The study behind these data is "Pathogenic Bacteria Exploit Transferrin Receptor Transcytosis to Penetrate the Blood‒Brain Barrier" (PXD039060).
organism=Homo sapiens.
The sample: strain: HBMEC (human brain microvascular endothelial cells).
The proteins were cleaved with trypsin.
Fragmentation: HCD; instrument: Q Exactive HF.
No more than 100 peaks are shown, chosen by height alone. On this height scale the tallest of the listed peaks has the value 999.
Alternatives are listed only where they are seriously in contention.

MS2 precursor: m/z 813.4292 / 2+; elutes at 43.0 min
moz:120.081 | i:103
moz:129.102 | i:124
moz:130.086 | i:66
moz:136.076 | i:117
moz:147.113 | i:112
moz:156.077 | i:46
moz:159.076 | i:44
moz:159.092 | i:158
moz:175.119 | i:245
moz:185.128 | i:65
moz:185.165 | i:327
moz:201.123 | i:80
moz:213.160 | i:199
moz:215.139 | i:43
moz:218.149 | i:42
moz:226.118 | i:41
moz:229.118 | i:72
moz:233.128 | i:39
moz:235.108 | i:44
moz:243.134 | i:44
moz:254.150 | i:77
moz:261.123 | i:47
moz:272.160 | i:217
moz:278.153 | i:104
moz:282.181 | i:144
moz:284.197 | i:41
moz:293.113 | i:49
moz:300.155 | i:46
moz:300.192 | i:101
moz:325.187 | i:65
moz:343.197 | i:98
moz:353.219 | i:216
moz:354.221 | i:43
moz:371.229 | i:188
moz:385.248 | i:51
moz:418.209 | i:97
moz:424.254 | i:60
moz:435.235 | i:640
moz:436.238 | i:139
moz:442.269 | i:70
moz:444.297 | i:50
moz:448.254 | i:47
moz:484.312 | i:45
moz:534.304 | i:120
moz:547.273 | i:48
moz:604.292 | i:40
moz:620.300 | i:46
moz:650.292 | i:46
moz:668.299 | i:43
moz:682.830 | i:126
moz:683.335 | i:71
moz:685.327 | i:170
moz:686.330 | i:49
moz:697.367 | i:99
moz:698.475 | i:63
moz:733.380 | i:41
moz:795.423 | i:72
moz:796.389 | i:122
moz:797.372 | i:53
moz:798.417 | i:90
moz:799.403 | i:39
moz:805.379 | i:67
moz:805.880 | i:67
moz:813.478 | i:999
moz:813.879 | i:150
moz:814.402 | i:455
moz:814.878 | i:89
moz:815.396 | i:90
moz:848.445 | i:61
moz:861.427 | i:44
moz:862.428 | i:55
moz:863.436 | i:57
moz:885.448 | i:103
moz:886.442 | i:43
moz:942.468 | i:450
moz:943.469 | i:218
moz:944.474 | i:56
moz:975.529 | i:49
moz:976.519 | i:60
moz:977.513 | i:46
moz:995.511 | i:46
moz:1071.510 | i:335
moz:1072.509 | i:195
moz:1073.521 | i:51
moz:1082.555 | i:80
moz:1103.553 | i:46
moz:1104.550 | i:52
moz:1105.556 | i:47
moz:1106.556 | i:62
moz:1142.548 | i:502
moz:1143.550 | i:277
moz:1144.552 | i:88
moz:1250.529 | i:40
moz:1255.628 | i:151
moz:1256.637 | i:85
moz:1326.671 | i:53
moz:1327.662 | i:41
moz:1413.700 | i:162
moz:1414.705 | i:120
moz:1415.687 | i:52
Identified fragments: 136.076 immonium Y, 159.076 internal-SA, 175.119 y1, 185.128 internal-AL, 185.165 a2, 201.123 internal-IS, 213.160 b2, 233.128 internal-PY-CO, 254.150 internal-ISA-H2O, 261.123 internal-PY, 272.160 internal-ISA, 282.181 b3-H2O, 300.192 b3, 343.197 internal-SALA, 353.219 b4-H2O, 354.221 b4-H2O isotope, 371.229 b4, 418.209 y3-NH3, 435.235 y3, 436.238 y3 isotope, 484.312 b5, 534.304 y4, 697.367 y5, 798.417 y6, 885.448 y7, 942.468 y8, 943.469 y8 isotope, 944.474 y8 2nd isotope, 1071.510 y9, 1072.509 y9 isotope, 1073.521 y9 2nd isotope, 1142.548 y10, 1143.550 y10 isotope, 1144.552 y10 2nd isotope, 1255.628 y11, 1256.637 y11 isotope, 1326.671 y12, 1413.700 y13, 1414.705 y13 isotope
Call: VISALAEGSTYVPYR
Match probability: 0.99
Mods: none
Elemental formula: C74H116N18O23
Monoisotopic mass: 1624.8461 Da
Intensity explained: 54%
Order not fixed by the main ion series: V1-I2, P13-Y14